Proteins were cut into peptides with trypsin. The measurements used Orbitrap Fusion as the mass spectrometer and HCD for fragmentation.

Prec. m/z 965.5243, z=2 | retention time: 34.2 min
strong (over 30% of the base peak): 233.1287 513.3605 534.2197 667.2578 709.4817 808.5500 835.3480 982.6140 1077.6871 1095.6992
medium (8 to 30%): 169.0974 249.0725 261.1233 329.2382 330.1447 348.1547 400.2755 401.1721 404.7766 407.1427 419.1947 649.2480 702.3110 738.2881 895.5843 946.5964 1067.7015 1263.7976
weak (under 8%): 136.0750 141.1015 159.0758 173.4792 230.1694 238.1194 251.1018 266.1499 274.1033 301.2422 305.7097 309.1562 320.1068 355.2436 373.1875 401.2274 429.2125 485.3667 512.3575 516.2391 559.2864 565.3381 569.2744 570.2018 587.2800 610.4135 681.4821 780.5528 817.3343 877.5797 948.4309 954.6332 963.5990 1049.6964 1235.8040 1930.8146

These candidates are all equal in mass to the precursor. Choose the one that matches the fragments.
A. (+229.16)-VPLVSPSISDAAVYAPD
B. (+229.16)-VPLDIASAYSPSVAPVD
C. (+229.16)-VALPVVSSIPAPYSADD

It's C: (+229.16)-VALPVVSSIPAPYSADD. Matched b and y fragment ions: 1 for A, 1 for B and 18 for C.

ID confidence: 99%
Fragment ions:
m/z 667.26: y6
m/z 513.36: b3
m/z 1077.69: b9-H2O
m/z 982.61: b8
m/z 709.48: b5
m/z 835.35: y8
m/z 808.55: b6
m/z 1095.70: b9
m/z 233.13: int(PY-CO)
m/z 534.22: int(PYSAD)
m/z 400.28: b2
m/z 895.58: b7
m/z 348.15: int(PYS)
m/z 261.12: int(PY)
m/z 1263.80: b11
m/z 249.07: y2
m/z 1067.70: a9
m/z 329.24: b1
m/z 330.14: int(PYS-H2O)
m/z 649.25: y6-H2O
m/z 169.10: int(PA)
m/z 419.19: int(APYS)
m/z 407.14: y4
m/z 738.29: y7
m/z 429.21: int(PAPY)
m/z 610.41: b4
m/z 681.48: a5
m/z 877.58: b7-H2O
m/z 587.28: int(PAPYSA)
m/z 230.17: tag ion
m/z 485.37: a3
m/z 274.10: int(SAD)
m/z 570.20: y5
m/z 266.15: int(PAP)
m/z 817.33: y8-H2O
m/z 301.24: a1
m/z 780.55: a6
m/z 136.08: imm. Y
m/z 159.08: int(SA)
m/z 141.10: int(PA-CO)
m/z 320.11: y3
m/z 251.10: int(YS)
m/z 948.43: y9